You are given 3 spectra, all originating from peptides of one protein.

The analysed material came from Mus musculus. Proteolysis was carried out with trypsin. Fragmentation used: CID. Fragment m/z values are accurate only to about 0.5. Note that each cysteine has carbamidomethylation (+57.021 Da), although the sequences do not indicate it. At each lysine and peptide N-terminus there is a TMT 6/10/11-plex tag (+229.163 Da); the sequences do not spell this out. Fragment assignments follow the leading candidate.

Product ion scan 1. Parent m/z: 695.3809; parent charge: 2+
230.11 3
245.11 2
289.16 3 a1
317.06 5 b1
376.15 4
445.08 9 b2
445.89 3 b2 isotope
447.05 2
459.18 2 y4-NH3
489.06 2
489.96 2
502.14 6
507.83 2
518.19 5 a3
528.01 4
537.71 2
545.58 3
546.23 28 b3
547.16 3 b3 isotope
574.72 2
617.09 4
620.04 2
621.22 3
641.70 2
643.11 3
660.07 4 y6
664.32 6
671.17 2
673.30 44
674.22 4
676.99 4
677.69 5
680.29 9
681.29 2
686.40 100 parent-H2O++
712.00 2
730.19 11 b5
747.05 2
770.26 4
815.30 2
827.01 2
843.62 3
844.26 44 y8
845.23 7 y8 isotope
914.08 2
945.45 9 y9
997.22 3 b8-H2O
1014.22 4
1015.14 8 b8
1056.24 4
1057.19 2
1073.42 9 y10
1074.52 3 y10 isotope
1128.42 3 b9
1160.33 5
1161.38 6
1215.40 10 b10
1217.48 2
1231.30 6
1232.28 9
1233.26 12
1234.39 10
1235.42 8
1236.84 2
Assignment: SQTPSPSTLSR (0.99)

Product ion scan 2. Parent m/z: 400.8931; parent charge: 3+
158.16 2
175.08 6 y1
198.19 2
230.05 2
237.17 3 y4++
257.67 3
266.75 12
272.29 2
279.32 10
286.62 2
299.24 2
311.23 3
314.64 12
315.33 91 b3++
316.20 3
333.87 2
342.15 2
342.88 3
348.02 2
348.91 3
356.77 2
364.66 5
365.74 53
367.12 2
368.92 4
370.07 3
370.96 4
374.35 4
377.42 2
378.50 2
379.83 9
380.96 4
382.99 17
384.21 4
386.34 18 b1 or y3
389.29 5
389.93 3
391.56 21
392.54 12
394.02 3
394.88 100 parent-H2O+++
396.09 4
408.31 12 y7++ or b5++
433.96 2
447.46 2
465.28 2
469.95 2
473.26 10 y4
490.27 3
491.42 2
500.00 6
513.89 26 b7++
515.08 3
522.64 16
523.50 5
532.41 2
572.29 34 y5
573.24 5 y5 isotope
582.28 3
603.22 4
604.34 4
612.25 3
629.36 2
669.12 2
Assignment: RQDVSPNR (0.99)

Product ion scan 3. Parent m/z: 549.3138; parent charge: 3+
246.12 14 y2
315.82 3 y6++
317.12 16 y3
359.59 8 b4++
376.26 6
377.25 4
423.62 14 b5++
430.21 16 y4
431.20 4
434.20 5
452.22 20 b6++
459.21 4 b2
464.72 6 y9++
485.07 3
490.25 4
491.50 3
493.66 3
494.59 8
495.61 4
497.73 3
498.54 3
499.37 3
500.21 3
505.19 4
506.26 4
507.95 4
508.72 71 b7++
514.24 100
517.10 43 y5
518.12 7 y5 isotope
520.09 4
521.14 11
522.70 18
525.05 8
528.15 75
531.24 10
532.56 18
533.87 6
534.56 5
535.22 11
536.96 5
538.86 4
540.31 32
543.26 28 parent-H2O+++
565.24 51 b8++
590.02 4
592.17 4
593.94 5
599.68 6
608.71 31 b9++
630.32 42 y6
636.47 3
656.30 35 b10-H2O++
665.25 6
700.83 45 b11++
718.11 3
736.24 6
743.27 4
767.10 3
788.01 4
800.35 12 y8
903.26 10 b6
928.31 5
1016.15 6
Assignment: TQMQQGLISIAAR (0.99)

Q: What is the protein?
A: Ral GTPase-activating protein subunit alpha-1 (Ralgapa1, Q6GYP7).